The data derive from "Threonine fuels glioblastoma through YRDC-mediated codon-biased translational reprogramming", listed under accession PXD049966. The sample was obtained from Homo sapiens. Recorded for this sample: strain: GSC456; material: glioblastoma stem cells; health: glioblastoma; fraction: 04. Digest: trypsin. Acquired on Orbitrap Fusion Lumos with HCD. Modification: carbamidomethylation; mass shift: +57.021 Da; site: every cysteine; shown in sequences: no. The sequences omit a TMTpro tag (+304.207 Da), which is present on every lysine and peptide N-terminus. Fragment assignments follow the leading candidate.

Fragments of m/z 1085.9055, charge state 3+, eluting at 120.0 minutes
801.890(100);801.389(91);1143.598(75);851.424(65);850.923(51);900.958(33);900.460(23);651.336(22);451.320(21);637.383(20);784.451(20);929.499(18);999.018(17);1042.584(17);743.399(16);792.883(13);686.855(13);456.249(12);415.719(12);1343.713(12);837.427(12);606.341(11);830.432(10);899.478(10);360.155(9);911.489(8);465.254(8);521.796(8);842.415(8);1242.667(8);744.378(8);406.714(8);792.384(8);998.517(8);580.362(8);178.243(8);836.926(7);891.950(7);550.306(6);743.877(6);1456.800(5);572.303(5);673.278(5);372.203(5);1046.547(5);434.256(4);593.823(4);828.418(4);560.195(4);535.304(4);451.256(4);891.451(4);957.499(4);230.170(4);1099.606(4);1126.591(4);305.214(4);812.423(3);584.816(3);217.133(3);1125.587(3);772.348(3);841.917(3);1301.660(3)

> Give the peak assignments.
mz,ion
305.21,whole tag
360.16,int. PFD
372.20,b4++
406.71,b5-H2O++
415.72,b5++
434.26,b1
451.32,y1
456.25,b6-H2O++
465.25,b6++
521.80,b7++
535.30,b2
550.31,b8++
572.30,y7++
580.36,y2
584.82,b9-H2O++
593.82,b9++
606.34,b3
637.38,y3
651.34,b10++
686.86,b11++
743.40,b4
743.88,b12++
744.38,b12++ 13C
784.45,y4
792.38,b13-H2O++
792.88,b13-NH3++
801.39,b13++
801.89,b13++ 13C
812.42,b5-H2O
830.43,b5
841.92,b14-H2O++
842.42,b14-NH3++
850.92,b14++
851.42,b14++ 13C
891.45,b15-H2O++
891.95,b15-NH3++
899.48,y5
900.46,b15++
900.96,b15++ 13C
911.49,b6-H2O
929.50,b6
998.52,b17-H2O++
999.02,b17-NH3++
1042.58,b7
1046.55,y6
1099.61,b8
1125.59,y7-H2O
1126.59,y7-H2O 13C
1143.60,y7
1242.67,y8
1301.66,b10
1343.71,y9
1456.80,y10

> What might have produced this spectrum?
ETAHSVLGSDANDVVITVPFDFGEK [confident, 99%]